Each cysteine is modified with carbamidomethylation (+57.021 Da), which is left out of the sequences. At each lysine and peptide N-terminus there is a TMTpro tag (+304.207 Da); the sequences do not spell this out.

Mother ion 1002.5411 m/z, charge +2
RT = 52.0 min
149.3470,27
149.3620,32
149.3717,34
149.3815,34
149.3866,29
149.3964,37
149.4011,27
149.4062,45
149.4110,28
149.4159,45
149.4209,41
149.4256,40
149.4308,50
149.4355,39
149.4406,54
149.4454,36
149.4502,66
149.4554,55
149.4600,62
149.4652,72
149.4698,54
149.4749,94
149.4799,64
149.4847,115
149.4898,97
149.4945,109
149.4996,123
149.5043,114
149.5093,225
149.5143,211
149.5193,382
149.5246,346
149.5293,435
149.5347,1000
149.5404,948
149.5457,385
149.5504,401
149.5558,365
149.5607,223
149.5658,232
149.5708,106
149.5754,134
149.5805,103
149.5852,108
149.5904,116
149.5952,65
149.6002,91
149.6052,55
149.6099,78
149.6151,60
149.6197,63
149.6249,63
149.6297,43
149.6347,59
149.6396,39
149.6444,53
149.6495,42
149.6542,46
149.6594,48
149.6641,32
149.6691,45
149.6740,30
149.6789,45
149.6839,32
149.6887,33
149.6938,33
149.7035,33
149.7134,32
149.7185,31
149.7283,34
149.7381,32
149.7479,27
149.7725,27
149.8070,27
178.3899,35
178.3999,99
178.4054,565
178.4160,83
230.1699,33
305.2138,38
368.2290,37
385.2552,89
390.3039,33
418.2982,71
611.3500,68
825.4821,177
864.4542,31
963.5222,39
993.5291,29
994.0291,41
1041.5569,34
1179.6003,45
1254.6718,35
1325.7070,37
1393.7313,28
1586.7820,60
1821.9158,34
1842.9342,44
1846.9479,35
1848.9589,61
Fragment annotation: 305.21 is intact tag, 368.23 is y3-NH3, 385.26 is y3, 390.30 is a1, 418.30 is b1, 611.35 is y5, 825.48 is y7, 864.45 is b5, 963.52 is b6, 993.53 is precursor-H2O++, 994.03 is precursor-NH3++, 1041.56 is y9, 1179.60 is b8, 1254.67 is y11, 1325.71 is y12, 1393.73 is b10, 1586.78 is y14
Top hit: ICTANVTDTIPEPLR, 80%
Neutral mass: 2003.068 Da

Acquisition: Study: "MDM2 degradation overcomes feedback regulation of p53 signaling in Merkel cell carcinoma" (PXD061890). Source organism: Homo sapiens. The protein sample was treated with trypsin for digestion. Precursors were fragmented using HCD; instrument: Orbitrap Fusion Lumos.